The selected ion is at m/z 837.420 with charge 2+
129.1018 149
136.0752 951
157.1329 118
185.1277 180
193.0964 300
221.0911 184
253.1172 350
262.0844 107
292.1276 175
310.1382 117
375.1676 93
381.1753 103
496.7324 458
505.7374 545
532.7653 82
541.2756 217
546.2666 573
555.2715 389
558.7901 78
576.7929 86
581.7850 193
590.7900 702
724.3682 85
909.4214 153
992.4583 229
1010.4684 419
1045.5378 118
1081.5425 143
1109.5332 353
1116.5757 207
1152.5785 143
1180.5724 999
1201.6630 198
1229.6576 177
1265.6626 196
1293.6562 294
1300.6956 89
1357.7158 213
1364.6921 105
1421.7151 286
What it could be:
1. M(+15.99)NLQRSYTVAIAGYA | high, 99%
PTMs: oxidation on M1
Calculated mass: 1672.8243 Da
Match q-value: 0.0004
Protein match: Complement C3 (C3, P01024)
Protein positions: 1181-1195
Order taken from the database: M1-N2, Q4-Y7, Y14-A15
Peak labels:
immonium Y	136.0752
internal-AI-CO	157.1329
internal-AI	185.1277
internal-GY-CO	193.0964
internal-GY	221.0911
y2	253.1172
b2	262.0844
y3-H2O	292.1276
y3	310.1382
b3	375.1676
y4	381.1753
b8-H2O^2+	496.7324
b8^2+	505.7374
b9-H2O^2+	546.2666
b9^2+	555.2715
b10-H2O^2+	581.7850
b10^2+	590.7900
b7	909.4214
b8-H2O	992.4583
b8	1010.4684
b9-CH4SO	1045.5378
a9	1081.5425
b9	1109.5332
b10-CH4SO	1116.5757
a10	1152.5785
b10	1180.5724
b11-CH4SO	1229.6576
a11	1265.6626
b11	1293.6562
b12-CH4SO	1300.6956
b13-CH4SO	1357.7158
b12	1364.6921
b13	1421.7151

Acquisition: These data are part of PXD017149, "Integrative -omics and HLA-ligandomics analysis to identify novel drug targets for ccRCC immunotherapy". organism=Homo sapiens. Experimental condition: material: tumor tissue; clinical group: clear cell renal cell carcinoma; extract: HLA class II peptides (Tü39 and L243 immunoprecipitation). A protease was not used on the sample before the peptides were measured. Precursors were fragmented using HCD; instrument: LTQ Orbitrap.